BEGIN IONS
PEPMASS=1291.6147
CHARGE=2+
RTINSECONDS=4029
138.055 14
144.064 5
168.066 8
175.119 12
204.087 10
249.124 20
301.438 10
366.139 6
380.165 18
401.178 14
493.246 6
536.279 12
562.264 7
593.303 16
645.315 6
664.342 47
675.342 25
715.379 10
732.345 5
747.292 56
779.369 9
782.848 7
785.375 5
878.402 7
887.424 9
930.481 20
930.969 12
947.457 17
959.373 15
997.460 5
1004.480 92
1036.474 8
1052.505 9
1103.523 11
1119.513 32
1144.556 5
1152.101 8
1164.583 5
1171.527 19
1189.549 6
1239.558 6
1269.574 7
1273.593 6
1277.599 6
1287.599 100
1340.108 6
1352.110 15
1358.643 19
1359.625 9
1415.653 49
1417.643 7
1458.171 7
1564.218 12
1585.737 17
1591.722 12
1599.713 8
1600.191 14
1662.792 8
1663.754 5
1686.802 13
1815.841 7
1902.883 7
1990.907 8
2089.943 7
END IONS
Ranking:
- TFMLSTSQTGLGAPAN(deam)GPADAGPYTR (prob. 99%)
Modified residues: deamidation on N16
Calculated mass: 2581.2119 Da
Error: +1.2 ppm
Intensity explained: 55%
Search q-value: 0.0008
From protein: chitinase (chia.1, Q7ZVF1)
Residues: 271-296
Measured neutral mass: 2581.215 Da
Fragment annotation:
y1: 175.119
b2: 249.124
b3: 380.165
b4: 493.246
y4: 536.279
b5-H2O: 562.264
y5: 593.303
y6: 664.342
y7: 779.369
b8-H2O: 878.402
y9: 947.457
b9: 997.460
y10: 1004.480
b10-H2O: 1036.474
y11: 1119.513
y13-H2O: 1269.574
b13-H2O: 1277.599
y13: 1287.599
y14: 1358.643
y15: 1415.653
y17: 1585.737
y18: 1686.802
y22: 2089.943

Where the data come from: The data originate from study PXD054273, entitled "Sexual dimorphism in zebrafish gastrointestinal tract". This one is from Danio rerio. Sample conditions: material: gastrointestinal tract. For digestion, trypsin was used. Instrument used: Q Exactive HF. Fragmentation used: HCD.